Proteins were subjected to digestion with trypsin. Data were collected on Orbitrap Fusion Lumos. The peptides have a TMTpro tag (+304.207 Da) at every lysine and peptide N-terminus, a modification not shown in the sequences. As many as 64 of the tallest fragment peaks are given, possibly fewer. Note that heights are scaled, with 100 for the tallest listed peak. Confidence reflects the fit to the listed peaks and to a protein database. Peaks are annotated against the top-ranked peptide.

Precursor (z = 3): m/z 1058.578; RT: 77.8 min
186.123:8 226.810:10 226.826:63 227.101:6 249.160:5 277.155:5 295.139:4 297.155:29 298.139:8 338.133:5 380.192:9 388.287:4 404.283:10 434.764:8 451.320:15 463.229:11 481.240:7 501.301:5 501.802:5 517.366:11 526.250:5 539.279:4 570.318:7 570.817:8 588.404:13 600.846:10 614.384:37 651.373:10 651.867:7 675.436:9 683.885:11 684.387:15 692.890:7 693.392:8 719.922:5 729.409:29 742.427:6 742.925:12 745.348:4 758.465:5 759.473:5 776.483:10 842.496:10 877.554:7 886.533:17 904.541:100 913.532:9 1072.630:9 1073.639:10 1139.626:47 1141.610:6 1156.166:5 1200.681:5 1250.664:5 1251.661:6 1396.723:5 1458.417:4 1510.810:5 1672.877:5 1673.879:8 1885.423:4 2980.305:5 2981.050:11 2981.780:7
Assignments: 451.320 is y_1; 614.384 is y_2; 729.409 is y_3; 842.496 is y_4; 913.532 is y_5; 1139.626 is y_7; 570.318 is y_7++; 1396.723 is y_9; 1672.877 is y_11; 404.283 is b_1; 517.366 is b_2; 588.404 is b_3; 675.436 is b_4; 776.483 is b_5; 904.541 is b_6; 1072.630 is b_8; 1200.681 is b_9; 1250.664 is y_8-NH3; 886.533 is b_6-H2O; 227.101 is int(PE); 249.160 is int(YL-CO); 277.155 is int(YL); 297.155 is int(QPA); 298.139 is int(PEA); 526.250 is int(PEAID); 570.817 is y_7++ isotope; 1073.639 is b_8 isotope; 1251.661 is y_8-NH3 isotope; 1673.879 is y_11 isotope
Suggested sequence: VIASTQPAQTTVYLEQPEAIDYK
Posterior probability: 99%
Modifications: only the fixed ones
Formula: C131[13C]14H231N29[15N]4O45
Calculated mass: 3172.7153 Da
Bond coverage: 16 of 22
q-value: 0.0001
Precursor neutral mass: 3172.712 Da
Stretches of unproven order: P7-A8, T10-V12, Y13-L14, E15-Q16, P17-E18